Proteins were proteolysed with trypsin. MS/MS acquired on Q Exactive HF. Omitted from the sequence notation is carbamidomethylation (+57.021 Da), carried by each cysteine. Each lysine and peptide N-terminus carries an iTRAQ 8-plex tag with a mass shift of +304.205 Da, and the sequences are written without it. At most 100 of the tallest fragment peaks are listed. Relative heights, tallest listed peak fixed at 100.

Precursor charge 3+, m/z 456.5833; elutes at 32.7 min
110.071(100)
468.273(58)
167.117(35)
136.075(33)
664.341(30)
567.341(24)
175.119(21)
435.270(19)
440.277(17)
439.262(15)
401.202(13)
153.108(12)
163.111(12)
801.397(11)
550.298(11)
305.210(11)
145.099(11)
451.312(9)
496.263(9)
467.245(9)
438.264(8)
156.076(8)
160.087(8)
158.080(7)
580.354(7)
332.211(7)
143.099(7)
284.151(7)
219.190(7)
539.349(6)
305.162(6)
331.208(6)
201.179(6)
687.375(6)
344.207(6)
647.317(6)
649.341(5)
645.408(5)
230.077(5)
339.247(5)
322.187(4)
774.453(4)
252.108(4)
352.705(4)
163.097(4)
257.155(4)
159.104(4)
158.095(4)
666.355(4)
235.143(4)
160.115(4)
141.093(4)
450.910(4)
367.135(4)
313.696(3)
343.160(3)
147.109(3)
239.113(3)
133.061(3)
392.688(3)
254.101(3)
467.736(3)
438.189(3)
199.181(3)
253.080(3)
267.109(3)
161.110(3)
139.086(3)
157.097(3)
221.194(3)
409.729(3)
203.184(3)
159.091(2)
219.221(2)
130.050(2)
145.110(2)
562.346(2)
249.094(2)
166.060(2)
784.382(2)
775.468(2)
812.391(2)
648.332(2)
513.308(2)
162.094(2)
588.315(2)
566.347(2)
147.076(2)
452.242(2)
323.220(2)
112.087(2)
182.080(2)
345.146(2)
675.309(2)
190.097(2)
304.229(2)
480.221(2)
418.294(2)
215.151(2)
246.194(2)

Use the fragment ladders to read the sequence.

Precursor m/z 456.5833, charge 3+, neutral mass 1366.728 Da.

The y ions, taken from the C-terminus, build up from water plus a proton (19.018):
y1 175.119: +156.101 = R
y2 322.187: +147.068 = F
y3 435.270: +113.083 = L/I
y4 550.298: +115.028 = D
y5 664.341: +114.043 = N
y6 801.397: +137.056 = H
Final y -> MH+: 566.34 = perhaps V + Y, after taking off the terminal +304.21 (order unknown)

The b series is read from the N-terminus and starts from a proton (1.007):
b1 468.273: +467.266 = Y with the terminal +304.21
b2 567.341: +99.068 = V

Peptide matched to the spectrum: YVHNDIFR, computed mass 1366.730 Da. Caveat: nothing in these steps tells L from I.

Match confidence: confident, 99%
Marked peaks:
mz,ion
110.071,H immonium
112.087,R-NH3 immonium
136.075,Y immonium
175.119,y(1)
230.077,ND internal
252.108,HN internal
305.162,y(2)-NH3
305.210,whole tag
322.187,y(2)
343.160,NDI internal
352.705,b(3)++
367.135,HND internal
392.688,y(6)-NH3++
401.202,y(6)++
409.729,b(4)++
435.270,y(3)
440.277,a(1)
450.910,precursor-NH3+++
467.245,b(5)++
468.273,b(1)
480.221,HNDI internal
539.349,a(2)
550.298,y(4)
567.341,b(2)
588.315,b(7)-H2O++
647.317,y(5)-NH3
664.341,y(5)
801.397,y(6)